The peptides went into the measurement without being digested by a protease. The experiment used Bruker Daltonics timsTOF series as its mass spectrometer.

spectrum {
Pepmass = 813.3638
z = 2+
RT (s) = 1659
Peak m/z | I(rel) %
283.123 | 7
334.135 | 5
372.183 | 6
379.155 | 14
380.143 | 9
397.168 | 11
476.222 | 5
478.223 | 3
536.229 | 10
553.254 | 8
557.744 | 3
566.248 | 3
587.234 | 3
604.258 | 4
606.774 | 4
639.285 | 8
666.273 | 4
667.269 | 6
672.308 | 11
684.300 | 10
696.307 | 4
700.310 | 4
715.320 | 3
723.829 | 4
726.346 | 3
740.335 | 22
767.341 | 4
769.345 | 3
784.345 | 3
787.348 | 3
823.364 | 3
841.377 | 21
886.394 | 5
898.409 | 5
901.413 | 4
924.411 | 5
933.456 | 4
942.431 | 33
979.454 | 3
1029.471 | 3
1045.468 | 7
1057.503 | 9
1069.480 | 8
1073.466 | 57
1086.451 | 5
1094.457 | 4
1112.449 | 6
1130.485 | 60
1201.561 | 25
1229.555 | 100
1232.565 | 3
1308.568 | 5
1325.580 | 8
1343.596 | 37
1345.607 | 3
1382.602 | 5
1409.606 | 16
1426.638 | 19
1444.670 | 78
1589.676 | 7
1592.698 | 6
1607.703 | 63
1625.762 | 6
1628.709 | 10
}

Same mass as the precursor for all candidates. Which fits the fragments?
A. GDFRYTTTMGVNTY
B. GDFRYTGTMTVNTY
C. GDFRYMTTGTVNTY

A fits best. b and y ions with a match: 15 for A, 13 for B and 10 for C.

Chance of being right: 99%
Assignments: y2 283.123, int. GVNT 372.183, y3-H2O 379.155, y3-NH3 380.143, y3 397.168, b4 476.222, y4-H2O 478.223, y5-NH3 536.229, y5 553.254, b11-NH3 2+ 606.774, b5 639.285, y6-NH3 667.269, b12 2+ 672.308, y6 684.300, b6 740.335, y7-H2O 767.341, b7-H2O 823.364, b7 841.377, y8 886.394, b8-H2O 924.411, b8 942.431, a9 1045.468, b9 1073.466, b10 1130.485, a11 1201.561, b11 1229.555, b12-H2O 1325.580, b12 1343.596, b13-H2O 1426.638